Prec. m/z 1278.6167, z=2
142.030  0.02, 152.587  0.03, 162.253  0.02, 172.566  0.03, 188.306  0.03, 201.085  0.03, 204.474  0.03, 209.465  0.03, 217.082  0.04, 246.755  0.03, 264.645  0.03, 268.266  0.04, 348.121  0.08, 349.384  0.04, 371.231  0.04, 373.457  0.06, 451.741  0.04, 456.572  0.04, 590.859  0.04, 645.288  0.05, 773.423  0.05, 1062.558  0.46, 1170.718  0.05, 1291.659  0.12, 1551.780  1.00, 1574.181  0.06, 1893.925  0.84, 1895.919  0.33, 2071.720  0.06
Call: MSEITTPSSAPYTQPLSSNEIFR 60%
Peak labels: 1062.558 -> y9 | 1291.659 -> y11 +TQ | 1551.780 -> y13 +PY | 1893.925 -> y17 | 348.121 -> b3 +MSE | 645.288 -> b6-18 | 217.082 -> SE internal

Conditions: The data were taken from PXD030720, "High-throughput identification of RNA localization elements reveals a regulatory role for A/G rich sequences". Species of origin: Mus musculus. The sample: material: RNA pull-down eluate from differentiated neuronal cell lysate; extract: desthiobiotinylated RNA affinity purification. The protease used was trypsin. The instrument in this experiment was Q Exactive HF. Fragments with a clear isotope pattern were recalculated as singly charged ions.